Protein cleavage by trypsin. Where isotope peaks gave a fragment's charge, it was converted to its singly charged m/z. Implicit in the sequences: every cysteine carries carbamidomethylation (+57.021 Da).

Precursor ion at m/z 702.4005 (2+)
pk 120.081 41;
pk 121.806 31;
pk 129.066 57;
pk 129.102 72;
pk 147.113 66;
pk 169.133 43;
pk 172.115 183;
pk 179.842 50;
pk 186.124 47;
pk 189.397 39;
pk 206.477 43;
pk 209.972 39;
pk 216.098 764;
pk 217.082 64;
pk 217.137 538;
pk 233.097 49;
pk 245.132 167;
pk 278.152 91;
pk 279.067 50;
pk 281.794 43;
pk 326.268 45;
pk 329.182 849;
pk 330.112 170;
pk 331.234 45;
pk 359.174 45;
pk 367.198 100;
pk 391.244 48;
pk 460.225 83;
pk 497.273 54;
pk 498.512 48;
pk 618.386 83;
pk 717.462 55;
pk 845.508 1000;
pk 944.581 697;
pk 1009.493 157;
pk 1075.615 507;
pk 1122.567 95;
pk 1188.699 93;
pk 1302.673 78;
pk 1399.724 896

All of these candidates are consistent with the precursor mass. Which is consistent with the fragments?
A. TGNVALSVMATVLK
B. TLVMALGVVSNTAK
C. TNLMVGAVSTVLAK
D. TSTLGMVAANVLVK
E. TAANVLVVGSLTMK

TNLMVGAVSTVLAK, candidate C. b and y ions that find a matching peak: 1 for A, 1 for B, 11 for C, 1 for D and 2 for E.

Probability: 0.99
Assigned peaks: {"y9": 845.508, "b3": 329.182, "b2": 216.098, "y10": 944.581, "int(LM-CO)": 217.137, "y11": 1075.615, "int(LM)": 245.132, "y12": 1188.699, "y6": 618.386, "b4": 460.225, "y1-H2O": 129.102, "y1": 147.113, "int(GA)": 129.066, "y7": 717.462, "int(NLM)": 359.174, "y3": 331.234}